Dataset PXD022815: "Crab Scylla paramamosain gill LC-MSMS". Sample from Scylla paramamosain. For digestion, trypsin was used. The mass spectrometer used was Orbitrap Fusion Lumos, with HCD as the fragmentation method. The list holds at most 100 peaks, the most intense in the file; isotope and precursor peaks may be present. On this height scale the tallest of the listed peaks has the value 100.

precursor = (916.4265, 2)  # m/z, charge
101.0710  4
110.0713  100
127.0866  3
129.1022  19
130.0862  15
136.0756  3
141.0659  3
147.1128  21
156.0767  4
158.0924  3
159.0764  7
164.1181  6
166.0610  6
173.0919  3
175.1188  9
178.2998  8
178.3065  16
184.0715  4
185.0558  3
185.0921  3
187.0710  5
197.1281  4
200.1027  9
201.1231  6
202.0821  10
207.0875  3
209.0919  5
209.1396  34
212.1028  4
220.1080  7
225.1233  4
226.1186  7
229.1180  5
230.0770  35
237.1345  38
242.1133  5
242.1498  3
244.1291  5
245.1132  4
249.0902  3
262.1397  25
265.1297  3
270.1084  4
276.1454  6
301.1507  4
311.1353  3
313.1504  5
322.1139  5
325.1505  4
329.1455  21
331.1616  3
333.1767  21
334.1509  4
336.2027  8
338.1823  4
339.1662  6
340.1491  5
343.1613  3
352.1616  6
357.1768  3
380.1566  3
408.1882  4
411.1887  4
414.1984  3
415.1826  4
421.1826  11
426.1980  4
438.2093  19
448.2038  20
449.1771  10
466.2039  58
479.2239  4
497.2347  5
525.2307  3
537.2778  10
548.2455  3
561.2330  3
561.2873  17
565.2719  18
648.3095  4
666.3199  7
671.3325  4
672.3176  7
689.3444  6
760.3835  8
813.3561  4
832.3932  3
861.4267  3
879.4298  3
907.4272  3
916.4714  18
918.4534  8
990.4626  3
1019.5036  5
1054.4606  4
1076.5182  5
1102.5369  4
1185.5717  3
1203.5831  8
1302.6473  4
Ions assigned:
| m/z | ion |
|---|---|
| 147.1128 | y1 +K |
| 262.1397 | y2 +D |
| 333.1767 | y3 +A |
| 448.2038 | y4 +D |
| 561.2873 | y5 +L |
| 689.3444 | y6 +Q |
| 760.3835 | y7 +A |
| 861.4267 | y8 +T |
| 918.4534 | y9 +G |
| 1019.5036 | y10 +T |
| 230.0770 | b2 +ND |
| 329.1455 | b3 +V |
| 466.2039 | b4 +H |
| 565.2719 | b5 +V |
| 666.3199 | b6 +T |
| 813.3561 | b7 +M(+15.99) |
| 129.1022 | y1-H2O |
| 130.0862 | y1-NH3 |
| 244.1291 | y2-H2O |
| 245.1132 | y2-NH3 |
| 671.3325 | y6-H2O |
| 672.3176 | y6-NH3 |
| 1102.5369 | y11-CH4SO |
| 1203.5831 | y12-CH4SO |
| 1302.6473 | y13-CH4SO |
| 311.1353 | b3-H2O |
| 449.1771 | b4-NH3 |
| 548.2455 | b5-NH3 |
| 648.3095 | b6-H2O |
| 1054.4606 | b10-H2O |
| 202.0821 | a2 |
| 301.1507 | a3 |
| 438.2093 | a4 |
| 537.2778 | a5 |
| 907.4272 | precursor-H2O^2 |
| 141.0659 | internal TG-H2O |
| 159.0764 | internal TG |
| 173.0919 | internal TA |
| 187.0710 | internal DA |
| 200.1027 | internal AQ |
| 201.1231 | internal VT |
| 209.1396 | internal VH-CO |
| 229.1180 | internal LD |
| 237.1345 | internal VH |
| 242.1498 | internal QL |
| 249.0902 | internal TM(+15.99) |
| 331.1616 | internal TGTA |
| 336.2027 | internal VHV |
| 338.1823 | internal HVT |
| 352.1616 | internal DVH |
| 357.1768 | internal QLD |
| 415.1826 | internal LDAD |
| 101.0710 | Imm-Q |
| 110.0713 | Imm-H |
Proposed peptide: NDVHVTM(+15.99)TGTAQLDADK, probability 99%
Modified residues: oxidation on M7; Precursor mass error: -1.8 ppm; Bonds covered: 15 of 16; Residues the ladder does not order: N1-D2